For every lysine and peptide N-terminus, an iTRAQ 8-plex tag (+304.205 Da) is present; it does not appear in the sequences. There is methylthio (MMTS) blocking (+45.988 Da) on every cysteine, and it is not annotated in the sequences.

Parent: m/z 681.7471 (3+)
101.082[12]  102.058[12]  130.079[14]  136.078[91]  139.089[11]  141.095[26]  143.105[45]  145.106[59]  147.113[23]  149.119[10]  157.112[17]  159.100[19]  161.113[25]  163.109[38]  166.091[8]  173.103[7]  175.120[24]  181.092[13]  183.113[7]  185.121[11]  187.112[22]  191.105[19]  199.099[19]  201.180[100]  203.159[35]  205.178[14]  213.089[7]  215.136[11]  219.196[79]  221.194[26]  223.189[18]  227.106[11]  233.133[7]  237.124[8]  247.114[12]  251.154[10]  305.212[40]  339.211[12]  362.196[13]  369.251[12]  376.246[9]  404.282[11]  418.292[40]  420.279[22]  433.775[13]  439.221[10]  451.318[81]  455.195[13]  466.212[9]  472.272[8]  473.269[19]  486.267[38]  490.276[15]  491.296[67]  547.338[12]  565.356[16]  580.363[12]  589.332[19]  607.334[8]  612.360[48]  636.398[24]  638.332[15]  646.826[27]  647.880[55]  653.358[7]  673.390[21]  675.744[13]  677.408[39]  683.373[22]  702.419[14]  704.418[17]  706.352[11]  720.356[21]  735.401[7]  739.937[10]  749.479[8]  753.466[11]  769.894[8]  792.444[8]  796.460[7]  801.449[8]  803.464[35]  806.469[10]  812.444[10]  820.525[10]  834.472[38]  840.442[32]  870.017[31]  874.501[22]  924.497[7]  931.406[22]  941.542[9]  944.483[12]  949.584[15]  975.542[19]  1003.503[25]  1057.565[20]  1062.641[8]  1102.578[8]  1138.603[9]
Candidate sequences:
1) KEDIEAIANK, probability 0.99
Modified residues: only the fixed ones | Error: +2.7 ppm | Bond coverage: 7 of 9 | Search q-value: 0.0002 | Precursor neutral mass: 2042.219 Da | Order not shown by the fragments: K1-E2, I4-E5
Annotation:
  451.318 y1
  565.356 y2
  636.398 y3
  749.479 y4
  820.525 y5
  1062.641 y7
  589.332 y8++
  433.775 b2++
  491.296 b3++
  612.360 b5++
  647.880 b6++
  704.418 b7++
  739.937 b8++
  675.744 precursor-H2O+++
  305.212 whole tag

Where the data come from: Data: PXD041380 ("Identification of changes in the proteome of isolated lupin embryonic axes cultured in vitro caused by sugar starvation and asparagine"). The study's record names Lupinus albus and Lupinus mutabilis. The sample: material: embryonic axes; time: 96 h in vitro culture; medium: Heller medium. Protein cleavage by trypsin. Data acquired on Q Exactive.